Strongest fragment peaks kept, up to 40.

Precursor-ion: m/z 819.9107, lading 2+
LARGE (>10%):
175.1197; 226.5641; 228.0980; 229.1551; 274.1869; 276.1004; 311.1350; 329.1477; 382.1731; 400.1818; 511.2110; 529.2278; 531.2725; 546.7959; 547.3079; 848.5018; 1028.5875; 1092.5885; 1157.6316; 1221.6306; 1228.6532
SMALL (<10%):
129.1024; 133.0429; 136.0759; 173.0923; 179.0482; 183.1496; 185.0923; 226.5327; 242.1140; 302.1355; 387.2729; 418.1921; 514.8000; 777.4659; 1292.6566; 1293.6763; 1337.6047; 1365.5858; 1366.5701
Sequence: SGTTAEPM[Oxidation]ANYLIVR
Assignment confidence: 0.99
Error: -0.9 ppm | Bond coverage: 8 of 14 | Protein: Glucose-6-phosphate isomerase (pgi, A0ABX5QRV3) | Protein positions: 139-153 | Taxon: Fervidobacterium changbaicum | Neutral mass: 1637.807 Da | Order not fixed by the main ion series: S1-T4, P7-M8, N10-L12
Annotated peaks:
* 175.1197 = y1
* 274.1869 = y2
* 387.2729 = y3
* 777.4659 = y6
* 848.5018 = y7
* 1092.5885 = y9
* 546.7959 = y9^2
* 1221.6306 = y10
* 1292.6566 = y11
* 418.1921 = b5
* 1028.5875 = y9-64
* 514.8000 = y9-64^2
* 1157.6316 = y10-64
* 228.0980 = b3-18
* 329.1477 = b4-18
* 400.1818 = b5-18
* 529.2278 = b6-18
* 302.1355 = TAE internal
* 136.0759 = Imm-Y

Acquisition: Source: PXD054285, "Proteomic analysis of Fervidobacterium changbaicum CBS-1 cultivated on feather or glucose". In terms of species, the sample is from Fervidobacterium changbaicum. The sample: strain: CBS-1; genome: CP026721. Protease used: trypsin. Acquired on Orbitrap Exploris 480.